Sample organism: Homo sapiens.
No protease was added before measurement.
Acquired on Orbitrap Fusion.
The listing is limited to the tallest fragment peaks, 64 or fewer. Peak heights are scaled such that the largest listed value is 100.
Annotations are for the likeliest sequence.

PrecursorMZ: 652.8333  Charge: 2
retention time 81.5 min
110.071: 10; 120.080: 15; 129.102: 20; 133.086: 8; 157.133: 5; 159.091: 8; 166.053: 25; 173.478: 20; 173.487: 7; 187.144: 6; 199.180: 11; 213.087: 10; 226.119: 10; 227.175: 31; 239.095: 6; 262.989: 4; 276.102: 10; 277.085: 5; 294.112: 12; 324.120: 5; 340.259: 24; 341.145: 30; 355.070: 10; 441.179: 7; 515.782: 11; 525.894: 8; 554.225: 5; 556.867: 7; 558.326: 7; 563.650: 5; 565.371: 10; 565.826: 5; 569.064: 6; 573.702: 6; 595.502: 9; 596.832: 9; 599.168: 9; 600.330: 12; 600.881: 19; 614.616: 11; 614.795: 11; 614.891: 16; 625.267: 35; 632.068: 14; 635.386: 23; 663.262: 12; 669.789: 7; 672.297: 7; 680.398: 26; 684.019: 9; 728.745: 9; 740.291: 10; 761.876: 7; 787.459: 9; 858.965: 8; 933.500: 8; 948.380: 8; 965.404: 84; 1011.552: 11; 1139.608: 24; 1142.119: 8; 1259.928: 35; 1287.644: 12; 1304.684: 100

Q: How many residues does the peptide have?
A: The peptide has 11 residues.

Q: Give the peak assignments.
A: y(1) +M[+15.9949] (166.05), y(2) +Q (294.11), y(3) +F (441.18), y(5) +PS (625.27), y(6) +D (740.29), y(8) +PQ (965.40), b(2) +IL (227.18), b(3) +L (340.26), b(5) +PQ (565.37), b(6) +D (680.40), b(9) +PSF (1011.55), b(10) +Q (1139.61), y(2)-H2O (276.10), y(2)-NH3 (277.09), y(8)-NH3 (948.38), a(2) (199.18), internal PQD (341.15), internal PQDPSF (672.30), imm F (120.08)

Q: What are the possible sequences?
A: ILLPQDPSFQM[+15.9949] [0.99]

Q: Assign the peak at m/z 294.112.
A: At m/z 294.112 the ion is y(2), which denotes the last 2 residues (QM), charge 1+.

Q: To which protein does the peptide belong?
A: Galectin-3-binding protein (LGALS3BP, Q08380), residues 249 to 259.

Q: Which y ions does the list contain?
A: y1, y2, y3, y5, y6 and y8.